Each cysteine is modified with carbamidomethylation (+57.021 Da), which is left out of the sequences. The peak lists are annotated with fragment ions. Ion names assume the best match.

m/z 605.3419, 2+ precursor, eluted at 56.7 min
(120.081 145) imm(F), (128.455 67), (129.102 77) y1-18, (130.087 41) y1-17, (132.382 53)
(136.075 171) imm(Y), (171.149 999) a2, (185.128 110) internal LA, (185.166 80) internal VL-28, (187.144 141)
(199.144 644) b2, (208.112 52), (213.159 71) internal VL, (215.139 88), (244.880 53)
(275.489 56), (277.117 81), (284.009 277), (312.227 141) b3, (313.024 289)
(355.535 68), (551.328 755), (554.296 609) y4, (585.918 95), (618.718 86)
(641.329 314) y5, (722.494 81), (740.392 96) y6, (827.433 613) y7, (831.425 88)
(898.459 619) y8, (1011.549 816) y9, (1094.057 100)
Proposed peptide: VVLASVSPYFK
How sure: 0.90
Modifications: none
Precursor error: -9.3 ppm
Intensity explained: 70%
Cleavages seen: 6 of 10
Source protein: Kelch-like protein 28 (KLHL28, Q9NXS3)
Neutral mass: 1208.669 Da

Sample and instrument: Species of origin: Homo sapiens. The protease here was trypsin. These are HCD spectra.